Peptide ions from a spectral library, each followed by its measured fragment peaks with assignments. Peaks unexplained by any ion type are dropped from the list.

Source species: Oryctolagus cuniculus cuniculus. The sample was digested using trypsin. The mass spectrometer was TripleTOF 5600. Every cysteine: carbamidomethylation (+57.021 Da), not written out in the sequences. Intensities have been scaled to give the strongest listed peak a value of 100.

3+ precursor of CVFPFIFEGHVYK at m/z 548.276
> 120.079[100] "Imm-F"
> 232.111[89] "a2"
> 245.128[50] "int(FP)"
> 260.105[40] "b2"
> 110.071[32] "Imm-H"
> 879.439[31] "y7"
> 324.128[28] "int(EGH)"
> 133.043[22] "a1"
> 407.177[20] "b3"
> 136.074[17] "Imm-Y"
> 603.327[17] "y5"
> 129.102[15] "y1-H2O"
> 542.266[15] "parent-H2O^3+"
> 310.175[14] "y2"
> 504.237[13] "b4"
> 423.198[13] "int(EGHV)"
> 294.155[12] "int(GHV)"
> 237.134[10] "int(HV)"
> 147.110[10] "y1"
> 992.531[10] "y8"
Match probability: 0.99